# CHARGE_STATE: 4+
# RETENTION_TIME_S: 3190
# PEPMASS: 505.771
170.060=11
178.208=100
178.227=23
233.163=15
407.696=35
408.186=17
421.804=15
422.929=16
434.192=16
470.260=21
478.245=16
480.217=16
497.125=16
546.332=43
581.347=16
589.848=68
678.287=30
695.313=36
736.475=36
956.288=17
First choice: SQHLDNFSNQIGKLYKK (highly likely)
Mods: none
Monoisotopic mass: 2019.0538 Da
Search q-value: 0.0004
Measured neutral mass: 2019.055 Da
Order not fixed by the main ion series: S1-N6, N9-I11, G12-K17
Ion assignments:
589.848 y10++
546.332 y9++
736.475 y6+
695.313 b6+
678.287 b6-NH3+
480.217 internal HLDN

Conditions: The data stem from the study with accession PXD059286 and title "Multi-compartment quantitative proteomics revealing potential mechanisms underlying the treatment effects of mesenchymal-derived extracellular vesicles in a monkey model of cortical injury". This sample is of Macaca mulatta origin. The sample: material: depleted plasma; health: cortical injury of primary motor cortex; time: 14 days after injury (before second infusion). For digestion, trypsin was used. Instrument and fragmentation method: Orbitrap Fusion Lumos, HCD.